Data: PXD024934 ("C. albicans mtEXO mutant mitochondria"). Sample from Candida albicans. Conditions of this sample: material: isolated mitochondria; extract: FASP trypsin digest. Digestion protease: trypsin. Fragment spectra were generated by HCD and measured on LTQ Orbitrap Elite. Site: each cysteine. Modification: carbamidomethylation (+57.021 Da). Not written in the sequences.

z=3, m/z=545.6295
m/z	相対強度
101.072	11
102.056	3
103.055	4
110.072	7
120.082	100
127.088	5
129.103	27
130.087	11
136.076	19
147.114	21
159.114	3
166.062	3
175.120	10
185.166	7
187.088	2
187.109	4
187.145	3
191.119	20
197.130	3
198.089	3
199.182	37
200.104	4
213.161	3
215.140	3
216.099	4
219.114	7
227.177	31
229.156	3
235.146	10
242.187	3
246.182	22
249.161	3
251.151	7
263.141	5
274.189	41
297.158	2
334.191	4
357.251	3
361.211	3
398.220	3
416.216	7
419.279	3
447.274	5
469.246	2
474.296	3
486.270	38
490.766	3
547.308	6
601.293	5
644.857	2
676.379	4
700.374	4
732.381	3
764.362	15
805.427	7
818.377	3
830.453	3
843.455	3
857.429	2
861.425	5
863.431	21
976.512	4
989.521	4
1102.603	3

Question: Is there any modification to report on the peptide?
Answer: Negative.

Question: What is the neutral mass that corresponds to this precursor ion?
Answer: 1633.867 Da, the result of (m/z minus 1.00728) times 3.

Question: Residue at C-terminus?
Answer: Lysine, i.e. K.

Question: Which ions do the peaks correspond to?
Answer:
ion	m/z
Imm-F	120.08
y1-H2O	129.10
y2	246.18
y1	147.11
a2	191.12
Imm-Q	101.07
y1-NH3	130.09
b2	219.11
y7	861.43
y8	989.52
y12-NH3^2	700.37
y2-NH3	229.16
Imm-E	102.06
y3	361.21
y9	1102.60
y4	474.30
y6	732.38
y11^2	644.86

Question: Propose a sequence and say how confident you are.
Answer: FAQSVLKEEEIDVK, firm

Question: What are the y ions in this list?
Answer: y1, y2, y3, y4, y6, y7, y8, y9 and y11.